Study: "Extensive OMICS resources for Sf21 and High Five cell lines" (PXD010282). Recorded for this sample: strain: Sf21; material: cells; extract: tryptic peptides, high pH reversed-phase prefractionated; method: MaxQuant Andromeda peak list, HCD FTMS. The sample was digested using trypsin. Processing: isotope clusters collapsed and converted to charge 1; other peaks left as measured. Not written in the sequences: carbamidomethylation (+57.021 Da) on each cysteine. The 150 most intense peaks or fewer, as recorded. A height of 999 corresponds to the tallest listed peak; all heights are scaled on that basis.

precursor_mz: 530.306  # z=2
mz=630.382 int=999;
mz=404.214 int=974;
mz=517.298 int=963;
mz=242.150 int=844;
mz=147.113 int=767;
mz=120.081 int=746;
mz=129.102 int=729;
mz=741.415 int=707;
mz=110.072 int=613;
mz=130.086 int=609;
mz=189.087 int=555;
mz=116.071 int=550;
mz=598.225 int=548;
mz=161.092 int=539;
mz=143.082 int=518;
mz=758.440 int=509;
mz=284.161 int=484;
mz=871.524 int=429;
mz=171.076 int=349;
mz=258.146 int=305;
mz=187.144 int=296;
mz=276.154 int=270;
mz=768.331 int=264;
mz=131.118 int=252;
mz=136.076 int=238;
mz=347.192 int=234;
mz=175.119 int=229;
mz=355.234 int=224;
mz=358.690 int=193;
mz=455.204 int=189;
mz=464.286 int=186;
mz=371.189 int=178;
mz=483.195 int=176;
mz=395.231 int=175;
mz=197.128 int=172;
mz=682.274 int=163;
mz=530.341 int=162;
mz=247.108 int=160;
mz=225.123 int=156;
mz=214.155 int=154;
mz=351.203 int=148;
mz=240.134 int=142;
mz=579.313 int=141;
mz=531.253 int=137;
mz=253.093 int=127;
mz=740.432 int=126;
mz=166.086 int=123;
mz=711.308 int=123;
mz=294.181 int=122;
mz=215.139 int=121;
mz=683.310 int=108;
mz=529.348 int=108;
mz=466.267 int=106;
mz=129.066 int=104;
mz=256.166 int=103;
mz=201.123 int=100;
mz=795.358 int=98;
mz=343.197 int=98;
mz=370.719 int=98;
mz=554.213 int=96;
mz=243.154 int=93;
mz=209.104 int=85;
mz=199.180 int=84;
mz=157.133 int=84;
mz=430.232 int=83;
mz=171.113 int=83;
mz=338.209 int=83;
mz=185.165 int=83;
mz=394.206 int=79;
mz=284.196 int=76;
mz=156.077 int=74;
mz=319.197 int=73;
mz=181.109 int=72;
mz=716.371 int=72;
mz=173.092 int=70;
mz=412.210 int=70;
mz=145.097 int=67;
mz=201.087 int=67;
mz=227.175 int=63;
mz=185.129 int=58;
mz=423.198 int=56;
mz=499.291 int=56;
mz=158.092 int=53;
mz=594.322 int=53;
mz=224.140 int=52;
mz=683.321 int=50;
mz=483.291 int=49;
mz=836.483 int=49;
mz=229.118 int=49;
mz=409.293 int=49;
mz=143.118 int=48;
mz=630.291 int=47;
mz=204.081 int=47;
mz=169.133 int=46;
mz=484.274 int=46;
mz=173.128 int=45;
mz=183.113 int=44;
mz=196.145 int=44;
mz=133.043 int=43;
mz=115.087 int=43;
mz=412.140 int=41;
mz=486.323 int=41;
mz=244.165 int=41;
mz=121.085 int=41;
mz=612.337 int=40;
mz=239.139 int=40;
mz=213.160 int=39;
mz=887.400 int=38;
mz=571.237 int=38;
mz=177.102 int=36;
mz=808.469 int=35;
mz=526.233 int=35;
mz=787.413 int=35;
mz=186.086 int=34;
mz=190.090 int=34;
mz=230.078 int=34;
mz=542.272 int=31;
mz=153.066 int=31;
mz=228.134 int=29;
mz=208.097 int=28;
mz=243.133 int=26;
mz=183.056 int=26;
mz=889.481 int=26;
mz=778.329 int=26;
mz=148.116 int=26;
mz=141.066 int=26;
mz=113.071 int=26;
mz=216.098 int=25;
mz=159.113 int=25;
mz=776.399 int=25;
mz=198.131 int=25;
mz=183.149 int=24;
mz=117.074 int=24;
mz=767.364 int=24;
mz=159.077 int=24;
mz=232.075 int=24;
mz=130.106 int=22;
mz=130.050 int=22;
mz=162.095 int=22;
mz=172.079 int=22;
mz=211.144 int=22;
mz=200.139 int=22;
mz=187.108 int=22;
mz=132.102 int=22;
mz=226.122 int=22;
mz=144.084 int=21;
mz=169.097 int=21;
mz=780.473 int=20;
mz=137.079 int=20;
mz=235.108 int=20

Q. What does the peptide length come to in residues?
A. Residue count: 10.

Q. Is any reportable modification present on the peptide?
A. Negative.

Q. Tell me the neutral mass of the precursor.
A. 1058.597 Da, obtained as 2 × (m/z − 1.00728).

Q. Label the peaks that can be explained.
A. int. GA at 129.066, y1-18 at 129.102, y1-17 at 130.086, y1-18 iso1 at 130.106, int. LG-28 at 143.118, y1 at 147.113, y1 iso1 at 148.116, a2 at 161.092, a2 iso1 at 162.095, b2-18 at 171.076, int. LG at 171.113, b2-18 iso1 at 172.079, int. AE-28 at 173.092, int. TL-28 at 187.144, b2 at 189.087, b2 iso1 at 190.090, int. TL-18 at 197.128, int. TL-18 iso1 at 198.131, int. IL-28 at 199.180, int. AE at 201.087, int. LQ-28 at 214.155, int. TL at 215.139, int. IL at 227.175, int. LQ at 242.150, int. LQ iso1 at 243.154, y2-18 at 258.146, y2 at 276.154, b3-18 at 284.161, int. ILG at 284.196, int. TLQ at 343.197, y3 at 347.192, int. LQI at 355.234, y7-18(2+) at 370.719, int. LGAE at 371.189, y4 at 404.214, b4 at 430.232, y5-18 at 499.291, y5 at 517.298, y6 at 630.382, y7-18 at 740.432, y7-17 at 741.415, y7 at 758.440, y8 at 871.524

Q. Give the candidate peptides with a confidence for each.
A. STLQILGAEK
Confidence in the match: near certain
Competing matches: none in contention